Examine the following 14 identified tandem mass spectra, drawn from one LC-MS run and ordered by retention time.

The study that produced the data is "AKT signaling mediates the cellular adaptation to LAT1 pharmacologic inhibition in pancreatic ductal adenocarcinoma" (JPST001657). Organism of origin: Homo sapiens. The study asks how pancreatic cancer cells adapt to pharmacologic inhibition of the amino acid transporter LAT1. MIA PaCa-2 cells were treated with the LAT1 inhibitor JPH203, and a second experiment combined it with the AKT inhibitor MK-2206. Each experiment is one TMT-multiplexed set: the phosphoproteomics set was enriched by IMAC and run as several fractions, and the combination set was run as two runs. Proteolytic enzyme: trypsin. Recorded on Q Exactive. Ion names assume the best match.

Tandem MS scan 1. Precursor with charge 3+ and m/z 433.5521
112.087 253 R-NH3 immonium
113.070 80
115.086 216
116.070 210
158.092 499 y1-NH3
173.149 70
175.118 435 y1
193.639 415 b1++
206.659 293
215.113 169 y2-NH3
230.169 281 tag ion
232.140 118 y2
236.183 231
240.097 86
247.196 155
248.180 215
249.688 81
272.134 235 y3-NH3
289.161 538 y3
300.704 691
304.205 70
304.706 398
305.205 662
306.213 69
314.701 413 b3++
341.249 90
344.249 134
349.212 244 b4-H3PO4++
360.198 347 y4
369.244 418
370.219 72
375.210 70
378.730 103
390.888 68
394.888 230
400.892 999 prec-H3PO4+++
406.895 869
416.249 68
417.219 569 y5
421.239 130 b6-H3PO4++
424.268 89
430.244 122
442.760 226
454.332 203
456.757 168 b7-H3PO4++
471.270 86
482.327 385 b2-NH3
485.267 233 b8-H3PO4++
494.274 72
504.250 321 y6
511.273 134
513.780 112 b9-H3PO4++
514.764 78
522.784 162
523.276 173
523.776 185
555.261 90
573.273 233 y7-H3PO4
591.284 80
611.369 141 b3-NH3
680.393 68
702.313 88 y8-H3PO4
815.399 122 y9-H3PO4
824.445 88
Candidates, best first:
1. [TMT6plex]-RLES[Phospho]SGAGGR | very high, 99%

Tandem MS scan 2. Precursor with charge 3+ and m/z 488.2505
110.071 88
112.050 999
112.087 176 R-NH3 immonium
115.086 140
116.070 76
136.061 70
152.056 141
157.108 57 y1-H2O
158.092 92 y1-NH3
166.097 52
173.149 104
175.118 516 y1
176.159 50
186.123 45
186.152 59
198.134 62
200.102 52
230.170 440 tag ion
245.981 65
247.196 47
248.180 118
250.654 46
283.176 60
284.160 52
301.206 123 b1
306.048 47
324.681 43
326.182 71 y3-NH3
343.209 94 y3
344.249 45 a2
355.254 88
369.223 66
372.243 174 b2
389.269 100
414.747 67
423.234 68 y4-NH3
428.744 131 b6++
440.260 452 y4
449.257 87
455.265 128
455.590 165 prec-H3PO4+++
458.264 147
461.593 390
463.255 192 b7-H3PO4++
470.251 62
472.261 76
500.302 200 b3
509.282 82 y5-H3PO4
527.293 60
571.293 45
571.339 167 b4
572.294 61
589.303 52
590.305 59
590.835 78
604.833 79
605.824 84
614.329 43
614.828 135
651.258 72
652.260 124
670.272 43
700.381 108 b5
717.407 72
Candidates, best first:
1. [TMT6plex]-AAQAERS[Phospho]PPAR | very high, 99%

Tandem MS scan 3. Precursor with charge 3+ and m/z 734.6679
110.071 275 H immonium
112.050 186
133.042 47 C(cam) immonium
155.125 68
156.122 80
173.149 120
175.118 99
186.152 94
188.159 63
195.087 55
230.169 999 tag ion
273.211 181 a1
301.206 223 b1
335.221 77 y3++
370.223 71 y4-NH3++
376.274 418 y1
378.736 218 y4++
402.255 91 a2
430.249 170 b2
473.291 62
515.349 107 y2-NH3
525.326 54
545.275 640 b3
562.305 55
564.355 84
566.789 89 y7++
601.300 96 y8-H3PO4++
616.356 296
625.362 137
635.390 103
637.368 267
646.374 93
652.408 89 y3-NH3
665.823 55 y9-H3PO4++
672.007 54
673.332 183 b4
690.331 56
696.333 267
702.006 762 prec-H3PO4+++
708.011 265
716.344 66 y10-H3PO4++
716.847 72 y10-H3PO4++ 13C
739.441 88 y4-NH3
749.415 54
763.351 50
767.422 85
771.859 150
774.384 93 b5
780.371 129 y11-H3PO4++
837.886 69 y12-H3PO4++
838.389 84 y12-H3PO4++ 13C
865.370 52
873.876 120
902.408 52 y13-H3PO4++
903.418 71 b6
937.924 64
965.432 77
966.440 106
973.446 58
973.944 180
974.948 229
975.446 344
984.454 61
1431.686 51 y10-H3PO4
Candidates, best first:
1. [TMT6plex]-AEDQTES[Phospho]SC[Carbamidomethyl]ESHRK[TMT6plex] | high, 95%

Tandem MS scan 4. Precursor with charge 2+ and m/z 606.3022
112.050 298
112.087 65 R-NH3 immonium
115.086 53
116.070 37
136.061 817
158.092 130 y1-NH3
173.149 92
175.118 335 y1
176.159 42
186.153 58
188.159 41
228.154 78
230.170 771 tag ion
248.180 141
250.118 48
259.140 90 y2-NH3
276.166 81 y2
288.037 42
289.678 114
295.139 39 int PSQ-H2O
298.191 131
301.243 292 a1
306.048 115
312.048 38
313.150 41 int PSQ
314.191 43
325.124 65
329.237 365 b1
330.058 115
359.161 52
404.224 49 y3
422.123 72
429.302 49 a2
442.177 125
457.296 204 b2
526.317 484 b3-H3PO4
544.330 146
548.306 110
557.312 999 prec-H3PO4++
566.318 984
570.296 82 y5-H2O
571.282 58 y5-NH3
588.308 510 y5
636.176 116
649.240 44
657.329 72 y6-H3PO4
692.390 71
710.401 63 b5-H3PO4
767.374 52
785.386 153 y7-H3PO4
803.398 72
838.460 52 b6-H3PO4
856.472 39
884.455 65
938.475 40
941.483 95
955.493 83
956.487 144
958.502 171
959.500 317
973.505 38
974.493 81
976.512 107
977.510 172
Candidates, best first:
1. [TMT6plex]-VQS[Phospho]PSQTR | very high, 99%

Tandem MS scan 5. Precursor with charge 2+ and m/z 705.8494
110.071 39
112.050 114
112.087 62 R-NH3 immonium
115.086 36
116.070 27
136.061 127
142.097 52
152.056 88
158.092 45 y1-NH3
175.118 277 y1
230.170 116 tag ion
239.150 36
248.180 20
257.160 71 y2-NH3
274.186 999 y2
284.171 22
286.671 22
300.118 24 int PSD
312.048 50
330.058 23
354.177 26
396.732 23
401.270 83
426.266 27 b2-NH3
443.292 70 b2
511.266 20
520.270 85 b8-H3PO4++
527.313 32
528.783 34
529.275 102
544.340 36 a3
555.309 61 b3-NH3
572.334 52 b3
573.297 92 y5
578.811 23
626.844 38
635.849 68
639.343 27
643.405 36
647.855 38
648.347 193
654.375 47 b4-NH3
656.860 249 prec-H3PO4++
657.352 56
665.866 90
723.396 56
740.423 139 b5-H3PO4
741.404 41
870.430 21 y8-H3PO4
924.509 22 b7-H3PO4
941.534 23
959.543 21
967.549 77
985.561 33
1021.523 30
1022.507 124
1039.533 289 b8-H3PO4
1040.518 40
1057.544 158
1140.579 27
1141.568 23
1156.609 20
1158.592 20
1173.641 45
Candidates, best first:
1. [TMT6plex]-GREVS[Phospho]PSDVR | very high, 98%

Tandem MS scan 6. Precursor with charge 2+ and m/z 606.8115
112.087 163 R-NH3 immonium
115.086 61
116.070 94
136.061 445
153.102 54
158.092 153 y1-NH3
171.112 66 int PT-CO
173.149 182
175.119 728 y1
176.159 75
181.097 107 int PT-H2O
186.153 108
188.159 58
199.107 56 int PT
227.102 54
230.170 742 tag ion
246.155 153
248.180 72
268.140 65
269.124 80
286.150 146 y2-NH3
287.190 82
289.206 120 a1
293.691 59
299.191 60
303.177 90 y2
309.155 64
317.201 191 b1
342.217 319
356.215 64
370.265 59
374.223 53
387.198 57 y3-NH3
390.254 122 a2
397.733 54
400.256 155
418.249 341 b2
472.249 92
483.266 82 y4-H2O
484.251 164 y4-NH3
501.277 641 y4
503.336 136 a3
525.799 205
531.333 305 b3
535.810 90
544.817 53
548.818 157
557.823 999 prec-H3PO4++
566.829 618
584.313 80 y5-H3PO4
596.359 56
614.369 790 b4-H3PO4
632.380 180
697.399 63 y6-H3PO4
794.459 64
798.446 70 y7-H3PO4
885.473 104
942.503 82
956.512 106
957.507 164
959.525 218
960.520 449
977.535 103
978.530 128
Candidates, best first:
1. [TMT6plex]-STLT[Phospho]PTQR | very high, 99%

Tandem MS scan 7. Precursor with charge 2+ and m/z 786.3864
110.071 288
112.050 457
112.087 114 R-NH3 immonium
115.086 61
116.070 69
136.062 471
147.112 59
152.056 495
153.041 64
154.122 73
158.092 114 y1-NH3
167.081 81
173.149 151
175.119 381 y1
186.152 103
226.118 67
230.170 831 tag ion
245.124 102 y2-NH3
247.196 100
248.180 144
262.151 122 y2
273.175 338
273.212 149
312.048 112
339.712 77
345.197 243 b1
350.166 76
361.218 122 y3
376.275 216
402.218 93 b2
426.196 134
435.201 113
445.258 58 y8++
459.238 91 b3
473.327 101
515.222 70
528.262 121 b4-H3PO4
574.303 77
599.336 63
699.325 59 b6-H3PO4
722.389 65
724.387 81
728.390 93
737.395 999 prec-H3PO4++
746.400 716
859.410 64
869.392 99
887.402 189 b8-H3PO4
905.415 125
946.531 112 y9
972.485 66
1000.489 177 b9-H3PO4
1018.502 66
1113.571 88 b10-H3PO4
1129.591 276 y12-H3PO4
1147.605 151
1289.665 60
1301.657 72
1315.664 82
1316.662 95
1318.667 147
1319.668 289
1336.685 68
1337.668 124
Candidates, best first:
1. [TMT6plex]-DGGS[Phospho]GNSTIIVSR | very high, 98%

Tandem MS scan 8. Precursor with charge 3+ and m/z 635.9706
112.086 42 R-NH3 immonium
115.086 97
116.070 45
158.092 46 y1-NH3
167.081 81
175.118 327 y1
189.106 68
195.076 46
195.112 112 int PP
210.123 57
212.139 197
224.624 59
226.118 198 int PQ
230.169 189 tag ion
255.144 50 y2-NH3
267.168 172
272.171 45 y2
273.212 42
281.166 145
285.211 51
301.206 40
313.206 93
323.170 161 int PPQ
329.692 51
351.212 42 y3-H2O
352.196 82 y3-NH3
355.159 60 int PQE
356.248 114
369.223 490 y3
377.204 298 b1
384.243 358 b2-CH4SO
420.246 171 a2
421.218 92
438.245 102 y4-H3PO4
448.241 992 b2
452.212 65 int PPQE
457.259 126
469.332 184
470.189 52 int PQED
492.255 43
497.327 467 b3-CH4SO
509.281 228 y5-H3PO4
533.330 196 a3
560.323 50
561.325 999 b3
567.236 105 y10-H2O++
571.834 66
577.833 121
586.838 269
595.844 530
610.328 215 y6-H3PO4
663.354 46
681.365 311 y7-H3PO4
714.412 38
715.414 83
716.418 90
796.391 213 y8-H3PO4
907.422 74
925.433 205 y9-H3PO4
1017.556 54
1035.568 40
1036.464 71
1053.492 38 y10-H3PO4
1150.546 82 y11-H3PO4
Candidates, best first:
1. [TMT6plex]-M[Oxidation]ALPPQEDATAS[Phospho]PPR | high, 95%

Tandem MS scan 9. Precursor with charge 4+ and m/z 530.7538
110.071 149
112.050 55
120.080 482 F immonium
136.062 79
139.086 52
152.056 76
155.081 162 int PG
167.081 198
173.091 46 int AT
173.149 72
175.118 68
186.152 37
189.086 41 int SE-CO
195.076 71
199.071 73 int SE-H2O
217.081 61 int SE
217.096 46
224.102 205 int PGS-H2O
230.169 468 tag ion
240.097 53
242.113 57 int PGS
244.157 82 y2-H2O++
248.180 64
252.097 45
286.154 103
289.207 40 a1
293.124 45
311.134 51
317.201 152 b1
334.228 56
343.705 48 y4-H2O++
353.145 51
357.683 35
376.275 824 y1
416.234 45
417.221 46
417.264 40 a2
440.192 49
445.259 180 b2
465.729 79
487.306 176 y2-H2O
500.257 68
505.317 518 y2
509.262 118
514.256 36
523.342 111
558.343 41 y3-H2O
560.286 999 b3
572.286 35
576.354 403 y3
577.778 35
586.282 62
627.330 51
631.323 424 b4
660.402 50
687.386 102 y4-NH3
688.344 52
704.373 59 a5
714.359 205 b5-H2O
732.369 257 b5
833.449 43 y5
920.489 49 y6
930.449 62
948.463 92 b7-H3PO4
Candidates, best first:
1. [TMT6plex]-SQDATFS[Phospho]PGSEQAEK[TMT6plex] | high, 95%

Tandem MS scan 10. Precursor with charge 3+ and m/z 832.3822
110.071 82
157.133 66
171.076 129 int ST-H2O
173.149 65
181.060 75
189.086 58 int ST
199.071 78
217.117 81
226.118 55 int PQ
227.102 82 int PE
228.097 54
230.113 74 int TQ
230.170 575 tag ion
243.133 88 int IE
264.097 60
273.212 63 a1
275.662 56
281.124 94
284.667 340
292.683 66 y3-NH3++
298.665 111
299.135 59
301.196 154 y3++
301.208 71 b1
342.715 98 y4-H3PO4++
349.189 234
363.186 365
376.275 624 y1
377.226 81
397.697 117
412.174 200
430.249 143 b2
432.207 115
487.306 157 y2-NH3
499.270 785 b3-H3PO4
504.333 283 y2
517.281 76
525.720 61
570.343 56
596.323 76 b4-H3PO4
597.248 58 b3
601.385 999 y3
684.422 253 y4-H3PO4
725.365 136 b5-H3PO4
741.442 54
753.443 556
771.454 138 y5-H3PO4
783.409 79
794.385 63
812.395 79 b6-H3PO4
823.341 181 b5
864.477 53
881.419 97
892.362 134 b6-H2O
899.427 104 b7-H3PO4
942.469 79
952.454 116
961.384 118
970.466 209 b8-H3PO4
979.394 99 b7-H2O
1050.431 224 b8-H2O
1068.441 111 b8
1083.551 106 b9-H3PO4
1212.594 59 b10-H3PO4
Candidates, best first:
1. [TMT6plex]-AES[Phospho]PESSAIESTQST[Phospho]PQK[TMT6plex] | very high, 98%

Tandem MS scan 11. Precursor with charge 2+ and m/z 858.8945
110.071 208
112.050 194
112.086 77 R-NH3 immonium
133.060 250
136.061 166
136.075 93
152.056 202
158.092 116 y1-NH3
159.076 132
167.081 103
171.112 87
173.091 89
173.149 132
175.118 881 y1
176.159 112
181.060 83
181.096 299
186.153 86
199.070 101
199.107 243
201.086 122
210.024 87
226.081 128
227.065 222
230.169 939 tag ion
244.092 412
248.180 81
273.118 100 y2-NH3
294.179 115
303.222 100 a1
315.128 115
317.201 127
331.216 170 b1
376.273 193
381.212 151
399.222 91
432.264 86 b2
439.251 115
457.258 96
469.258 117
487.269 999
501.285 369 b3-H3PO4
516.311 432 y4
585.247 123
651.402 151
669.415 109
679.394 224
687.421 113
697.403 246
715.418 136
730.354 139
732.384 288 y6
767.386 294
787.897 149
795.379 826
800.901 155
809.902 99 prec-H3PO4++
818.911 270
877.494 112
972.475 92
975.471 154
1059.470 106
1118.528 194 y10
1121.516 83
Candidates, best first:
1. [TMT6plex]-TTS[Phospho]PSSDTDLLDR | very high, 98%

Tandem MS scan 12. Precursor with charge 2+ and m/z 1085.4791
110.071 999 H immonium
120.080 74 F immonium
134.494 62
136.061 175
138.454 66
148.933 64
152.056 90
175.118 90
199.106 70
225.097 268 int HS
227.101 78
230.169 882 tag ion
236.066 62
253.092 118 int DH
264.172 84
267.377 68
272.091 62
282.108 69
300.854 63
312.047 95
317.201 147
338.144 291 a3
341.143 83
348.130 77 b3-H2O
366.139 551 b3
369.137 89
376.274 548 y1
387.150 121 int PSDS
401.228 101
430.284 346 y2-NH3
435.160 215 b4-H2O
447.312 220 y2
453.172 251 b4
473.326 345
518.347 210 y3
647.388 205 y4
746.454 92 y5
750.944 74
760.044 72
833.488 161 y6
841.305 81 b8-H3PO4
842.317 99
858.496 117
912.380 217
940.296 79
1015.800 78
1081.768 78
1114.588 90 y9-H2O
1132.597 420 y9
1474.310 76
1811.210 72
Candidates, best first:
1. [Acetyl]-ADHSFS[Phospho]DGVPSDSVEAAK[TMT6plex] | high, 90%
2. [Acetyl]-ADHS[Phospho]FSDGVPSDSVEAAK[TMT6plex] | very low, 5%
The site of the modification is ambiguous.

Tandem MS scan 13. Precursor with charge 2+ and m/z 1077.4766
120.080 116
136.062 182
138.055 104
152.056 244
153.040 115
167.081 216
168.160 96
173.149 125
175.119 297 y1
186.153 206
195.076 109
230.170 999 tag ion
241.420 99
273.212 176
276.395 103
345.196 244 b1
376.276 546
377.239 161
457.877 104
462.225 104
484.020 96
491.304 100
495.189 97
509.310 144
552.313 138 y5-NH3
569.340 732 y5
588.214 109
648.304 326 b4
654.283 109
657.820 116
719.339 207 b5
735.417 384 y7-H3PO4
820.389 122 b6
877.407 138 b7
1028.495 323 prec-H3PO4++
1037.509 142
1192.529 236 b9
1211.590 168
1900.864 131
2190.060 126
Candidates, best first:
1. [TMT6plex]-DSSEATGWEEPS[Phospho]PPSIR | high, 90%

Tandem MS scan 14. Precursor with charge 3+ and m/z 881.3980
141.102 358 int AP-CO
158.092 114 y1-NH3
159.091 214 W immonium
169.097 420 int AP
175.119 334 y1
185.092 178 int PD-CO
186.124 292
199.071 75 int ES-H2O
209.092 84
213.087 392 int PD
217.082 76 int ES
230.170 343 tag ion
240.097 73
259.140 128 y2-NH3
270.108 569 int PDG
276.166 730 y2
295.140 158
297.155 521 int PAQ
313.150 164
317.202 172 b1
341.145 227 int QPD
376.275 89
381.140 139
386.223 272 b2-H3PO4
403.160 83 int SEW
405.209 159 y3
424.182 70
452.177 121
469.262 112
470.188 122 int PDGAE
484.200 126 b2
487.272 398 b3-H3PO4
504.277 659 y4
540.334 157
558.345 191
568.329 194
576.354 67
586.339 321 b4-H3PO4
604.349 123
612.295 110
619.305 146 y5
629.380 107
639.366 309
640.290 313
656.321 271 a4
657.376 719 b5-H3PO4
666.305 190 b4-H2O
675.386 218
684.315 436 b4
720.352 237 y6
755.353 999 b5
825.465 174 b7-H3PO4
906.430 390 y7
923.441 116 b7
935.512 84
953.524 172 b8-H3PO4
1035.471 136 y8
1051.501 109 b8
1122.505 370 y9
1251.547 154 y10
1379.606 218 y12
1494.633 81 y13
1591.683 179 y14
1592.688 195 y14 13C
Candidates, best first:
1. [TMT6plex]-SS[Phospho]TVAPAQPDGAESEWTDVETR | high, 95%